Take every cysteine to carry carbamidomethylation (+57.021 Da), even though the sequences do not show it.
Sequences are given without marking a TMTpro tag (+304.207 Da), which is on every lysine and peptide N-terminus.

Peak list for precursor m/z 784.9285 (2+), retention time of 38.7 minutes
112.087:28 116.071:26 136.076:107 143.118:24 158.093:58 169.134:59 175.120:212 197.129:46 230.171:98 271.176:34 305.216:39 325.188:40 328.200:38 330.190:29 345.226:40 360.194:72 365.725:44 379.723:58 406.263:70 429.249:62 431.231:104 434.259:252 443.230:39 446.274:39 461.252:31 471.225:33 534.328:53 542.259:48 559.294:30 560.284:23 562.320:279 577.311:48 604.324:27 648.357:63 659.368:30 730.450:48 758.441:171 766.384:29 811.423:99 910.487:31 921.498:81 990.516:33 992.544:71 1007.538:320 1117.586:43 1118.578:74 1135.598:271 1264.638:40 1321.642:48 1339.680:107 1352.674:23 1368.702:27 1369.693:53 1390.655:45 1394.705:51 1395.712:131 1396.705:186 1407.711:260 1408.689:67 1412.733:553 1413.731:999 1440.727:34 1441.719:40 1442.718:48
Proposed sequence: EQPVYAMTGLR
Estimated confidence: near certain
Molecular formula: C63[13C]7H114N16[15N]2O20S | Error: +4.6 ppm | Intensity explained: 49% | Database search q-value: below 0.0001 | Protein match: Acylglycerol kinase, mitochondrial (Agk, Q9ESW4) | Position in protein: 200-210 | Organism: Mus musculus | Measured neutral mass: 1567.842 Da
Annotation:
112.087 28 imm R-17
116.071 26 ?
136.076 107 imm Y
143.118 24 ?
158.093 58 y1-17
169.134 59 internal PV-28
175.120 212 y1
197.129 46 internal PV
230.171 98 ?
271.176 34 y2-17
305.216 39 cleaved tag
325.188 40 internal QPV
328.200 38 y3-17
330.190 29 ?
345.226 40 y3
360.194 72 internal PVY
365.725 44 ?
379.723 58 ?
406.263 70 a1
429.249 62 y4-17
431.231 104 internal PVYA
434.259 252 b1
443.230 39 ?
446.274 39 y4
461.252 31 ?
471.225 33 ?
534.328 53 a2
542.259 48 ?
559.294 30 ?
560.284 23 y5-17
562.320 279 b2
577.311 48 y5
604.324 27 ?
648.357 63 y6
659.368 30 b3
730.450 48 a4
758.441 171 b4
766.384 29 ?
811.423 99 y7
910.487 31 y8
921.498 81 b5
990.516 33 y9-17
992.544 71 b6
1007.538 320 y9
1117.586 43 y10-18
1118.578 74 y10-17
1135.598 271 y10
1264.638 40 b9-17
1321.642 48 ?
1339.680 107 ?
1352.674 23 ?
1368.702 27 ?
1369.693 53 ?
1390.655 45 ?
1394.705 51 ?
1395.712 131 ?
1396.705 186 ?
1407.711 260 ?
1408.689 67 ?
1412.733 553 ?
1413.731 999 ?
1440.727 34 ?
1441.719 40 ?
1442.718 48 ?

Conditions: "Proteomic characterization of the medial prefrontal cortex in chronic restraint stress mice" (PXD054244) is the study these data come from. The sample was sourced from Mus musculus. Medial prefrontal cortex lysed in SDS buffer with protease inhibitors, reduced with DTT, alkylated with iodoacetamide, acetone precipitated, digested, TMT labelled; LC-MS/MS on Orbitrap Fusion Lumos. Conditions of this sample: material: medial prefrontal cortex. Protease for the digest: trypsin. Instrument used: Orbitrap Fusion Lumos.